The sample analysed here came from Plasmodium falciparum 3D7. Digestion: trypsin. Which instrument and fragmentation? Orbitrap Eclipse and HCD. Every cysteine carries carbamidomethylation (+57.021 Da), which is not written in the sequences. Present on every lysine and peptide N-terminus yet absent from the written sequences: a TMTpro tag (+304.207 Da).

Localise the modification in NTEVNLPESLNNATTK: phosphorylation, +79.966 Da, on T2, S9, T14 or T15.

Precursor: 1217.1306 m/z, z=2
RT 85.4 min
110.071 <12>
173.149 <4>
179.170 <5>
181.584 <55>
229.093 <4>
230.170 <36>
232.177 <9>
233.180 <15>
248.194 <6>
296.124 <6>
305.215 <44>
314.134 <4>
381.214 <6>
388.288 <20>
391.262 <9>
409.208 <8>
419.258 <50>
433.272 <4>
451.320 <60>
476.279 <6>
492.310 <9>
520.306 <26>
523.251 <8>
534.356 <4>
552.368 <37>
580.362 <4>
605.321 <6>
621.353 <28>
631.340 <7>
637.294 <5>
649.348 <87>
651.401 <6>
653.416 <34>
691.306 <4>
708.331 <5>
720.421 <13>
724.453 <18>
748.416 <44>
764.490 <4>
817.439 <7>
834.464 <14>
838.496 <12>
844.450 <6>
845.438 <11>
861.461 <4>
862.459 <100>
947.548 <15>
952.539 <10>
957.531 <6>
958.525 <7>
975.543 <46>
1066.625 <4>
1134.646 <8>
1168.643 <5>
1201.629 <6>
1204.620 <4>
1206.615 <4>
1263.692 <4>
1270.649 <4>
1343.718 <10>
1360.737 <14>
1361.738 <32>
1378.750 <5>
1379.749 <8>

S9 accounts for y3 at 653.416, y4 at 724.453 and y5 at 838.496, which T14 cannot do. Putting the modification on S9 matches y2 at 552.368, y3 at 653.416 and y4 at 724.453; putting it on T15 does not. The ions b3 at 649.348, b5 at 862.459 and b6 at 975.543 fit S9 and not T2. It is on S9, making the peptide NTEVNLPES[Phospho]LNNATTK.

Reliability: 0.99
Explained peaks: 229.093 int(NN) | 305.215 cleaved tag | 391.262 a1 | 419.258 b1 | 451.320 y1 | 492.310 a2 | 520.306 b2 | 534.356 y2-H2O | 552.368 y2 | 621.353 a3 | 631.340 b3-H2O | 649.348 b3 | 653.416 y3 | 720.421 a4 | 724.453 y4 | 748.416 b4 | 834.464 a5 | 838.496 y5 | 844.450 b5-H2O | 845.438 b5-NH3 | 862.459 b5 | 947.548 a6 | 952.539 y6 | 957.531 b6-H2O | 958.525 b6-NH3 | 975.543 b6 | 1134.646 y8-H3PO4 | 1201.629 b8 | 1263.692 y9-H3PO4 | 1360.737 y10-H3PO4